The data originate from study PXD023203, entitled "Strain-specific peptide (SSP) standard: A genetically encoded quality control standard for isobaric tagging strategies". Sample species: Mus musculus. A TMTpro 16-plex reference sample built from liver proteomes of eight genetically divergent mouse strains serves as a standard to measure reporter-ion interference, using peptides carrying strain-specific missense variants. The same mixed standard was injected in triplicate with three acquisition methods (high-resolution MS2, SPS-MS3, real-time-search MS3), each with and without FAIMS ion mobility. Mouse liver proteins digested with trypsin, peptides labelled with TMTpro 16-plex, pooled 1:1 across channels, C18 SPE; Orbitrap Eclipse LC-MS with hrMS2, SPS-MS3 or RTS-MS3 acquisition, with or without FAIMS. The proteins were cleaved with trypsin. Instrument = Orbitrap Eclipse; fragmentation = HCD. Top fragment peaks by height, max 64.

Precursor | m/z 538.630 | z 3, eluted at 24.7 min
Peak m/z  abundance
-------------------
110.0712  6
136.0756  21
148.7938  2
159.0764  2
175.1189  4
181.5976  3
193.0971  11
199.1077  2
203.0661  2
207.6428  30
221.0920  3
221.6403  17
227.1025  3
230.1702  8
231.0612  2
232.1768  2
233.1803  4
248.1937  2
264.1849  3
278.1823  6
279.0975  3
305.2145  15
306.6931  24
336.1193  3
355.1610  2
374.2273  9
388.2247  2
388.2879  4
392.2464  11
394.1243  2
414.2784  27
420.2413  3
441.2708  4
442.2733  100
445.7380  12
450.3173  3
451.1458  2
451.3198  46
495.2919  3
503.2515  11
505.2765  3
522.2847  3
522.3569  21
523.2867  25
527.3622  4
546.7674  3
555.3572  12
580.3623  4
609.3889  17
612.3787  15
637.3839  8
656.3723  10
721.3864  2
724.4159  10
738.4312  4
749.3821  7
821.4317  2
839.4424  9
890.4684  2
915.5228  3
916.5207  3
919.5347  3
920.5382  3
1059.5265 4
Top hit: [TMTpro]-HIGYDDSAK[TMTpro]
Chance of being right: 99%
Mods: a TMTpro tag on the N-terminus and a TMTpro tag on K9 | Formula: C59[13C]14H114N14[15N]4O22 | Calculated monoisotopic mass: 1612.8706 Da | Backbone bonds with an ion: 8 of 8 | Precursor neutral mass: 1612.868 Da | Order taken from the database: none
Peak labels: 451.3198 -> y1; 522.3569 -> y2; 609.3889 -> y3; 724.4159 -> y4; 839.4424 -> y5; 1059.5265 -> y7; 442.2733 -> b1; 221.6403 -> b1^2; 555.3572 -> b2; 278.1823 -> b2^2; 612.3787 -> b3; 306.6931 -> b3^2; 388.2247 -> b4^2; 890.4684 -> b5; 445.7380 -> b5^2; 503.2515 -> b6^2; 546.7674 -> b7^2; 821.4317 -> y5-H2O; 414.2784 -> a1; 527.3622 -> a2; 159.0764 -> int. SA; 193.0971 -> int. GY-CO; 203.0661 -> int. DS; 221.0920 -> int. GY; 231.0612 -> int. DD; 279.0975 -> int. YD; 336.1193 -> int. GYD; 394.1243 -> int. YDD; 451.1458 -> int. GYDD; 110.0712 -> imm. H; 136.0756 -> imm. Y; 305.2145 -> whole tag